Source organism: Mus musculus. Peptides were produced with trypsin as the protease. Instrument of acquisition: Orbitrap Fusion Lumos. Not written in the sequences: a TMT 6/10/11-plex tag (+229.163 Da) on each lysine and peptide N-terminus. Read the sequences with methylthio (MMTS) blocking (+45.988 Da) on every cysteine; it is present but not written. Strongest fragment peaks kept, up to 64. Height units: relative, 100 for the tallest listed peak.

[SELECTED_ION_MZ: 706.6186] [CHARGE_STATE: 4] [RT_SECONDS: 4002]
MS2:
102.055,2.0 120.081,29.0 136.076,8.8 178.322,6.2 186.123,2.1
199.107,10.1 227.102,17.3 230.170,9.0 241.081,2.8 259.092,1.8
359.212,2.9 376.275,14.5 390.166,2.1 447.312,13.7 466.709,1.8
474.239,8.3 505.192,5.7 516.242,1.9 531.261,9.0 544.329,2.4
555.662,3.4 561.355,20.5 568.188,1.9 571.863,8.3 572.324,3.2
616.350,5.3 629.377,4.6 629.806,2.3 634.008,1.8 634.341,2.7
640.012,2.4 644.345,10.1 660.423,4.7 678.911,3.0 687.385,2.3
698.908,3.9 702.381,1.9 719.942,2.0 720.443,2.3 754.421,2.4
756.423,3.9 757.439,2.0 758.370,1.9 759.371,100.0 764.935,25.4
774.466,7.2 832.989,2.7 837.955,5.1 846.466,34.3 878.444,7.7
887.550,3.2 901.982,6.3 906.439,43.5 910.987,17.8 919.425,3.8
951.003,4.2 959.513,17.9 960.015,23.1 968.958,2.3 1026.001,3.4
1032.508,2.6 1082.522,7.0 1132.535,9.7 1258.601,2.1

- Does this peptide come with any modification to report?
  None.

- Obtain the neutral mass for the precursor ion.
  2822.445 Da = 4 × (m/z − 1.00728).

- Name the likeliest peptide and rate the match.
  #1 EDGLDFPEYDGVDRVINVNAK, probability 0.99

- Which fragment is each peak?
  b5 at 759.37, b6 at 906.44, y13²⁺ at 846.47, Imm-F at 120.08, y12²⁺ at 764.94, y15²⁺+i at 960.02, y3 at 561.36, y15²⁺ at 959.51, y14²⁺ at 910.99, internal PE at 227.10, y1 at 376.28, y2 at 447.31, b4 at 644.35, internal PE-CO at 199.11, b8 at 1132.54, b3 at 531.26, tag ion at 230.17, Imm-Y at 136.08, b2 at 474.24, y8²⁺ at 571.86, a6 at 878.44, y5 at 774.47, b17²⁺ at 1082.52, y14-H2O²⁺ at 901.98, internal PEYD at 505.19, a4 at 616.35, y13-NH3²⁺ at 837.96, y4 at 660.42, y9²⁺ at 629.38, y15-NH3²⁺ at 951.00, y11-NH3²⁺ at 698.91, y12-NH3²⁺ at 756.42, b14²⁺ at 919.43, y6 at 887.55, y10²⁺ at 678.91, b1 at 359.21, y15³⁺ at 640.01, y3-NH3 at 544.33, b15²⁺ at 968.96, internal PEY at 390.17, y5-NH3 at 757.44, Imm-E at 102.06

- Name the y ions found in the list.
  y1, y2, y3, y4, y5, y6, y8, y9, y10, y12, y13, y14 and y15.

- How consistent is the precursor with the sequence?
  The theoretical m/z is 706.6196, which gives an error of -1.4 ppm.